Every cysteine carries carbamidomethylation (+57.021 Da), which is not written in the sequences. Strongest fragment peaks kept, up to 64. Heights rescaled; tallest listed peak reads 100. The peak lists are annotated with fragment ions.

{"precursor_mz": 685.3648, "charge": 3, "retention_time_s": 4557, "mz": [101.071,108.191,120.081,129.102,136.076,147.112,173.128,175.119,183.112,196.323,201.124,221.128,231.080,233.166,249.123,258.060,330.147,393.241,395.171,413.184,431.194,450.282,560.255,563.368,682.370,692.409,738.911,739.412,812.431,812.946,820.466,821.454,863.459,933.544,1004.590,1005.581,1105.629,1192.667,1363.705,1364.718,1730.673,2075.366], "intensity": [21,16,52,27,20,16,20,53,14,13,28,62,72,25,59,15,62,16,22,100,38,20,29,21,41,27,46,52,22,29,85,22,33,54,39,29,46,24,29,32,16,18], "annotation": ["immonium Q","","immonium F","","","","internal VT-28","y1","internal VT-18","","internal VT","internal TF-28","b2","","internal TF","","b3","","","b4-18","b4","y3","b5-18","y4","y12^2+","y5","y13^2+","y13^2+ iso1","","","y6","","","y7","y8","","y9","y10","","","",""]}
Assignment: (+27.99)-MAVTFIGNSTAIQELFKR, 0.90
PTMs: formylation on the N-terminus
Backbone bonds with an ion: 14 of 17
Measured neutral mass: 2053.073 Da
Residues the ladder does not order: M1-A2, G7-N8, F16-K17

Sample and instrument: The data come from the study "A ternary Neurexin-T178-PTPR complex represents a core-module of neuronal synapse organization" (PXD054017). Organisms in this study: Mus musculus and Rattus norvegicus. Digestion was done with trypsin.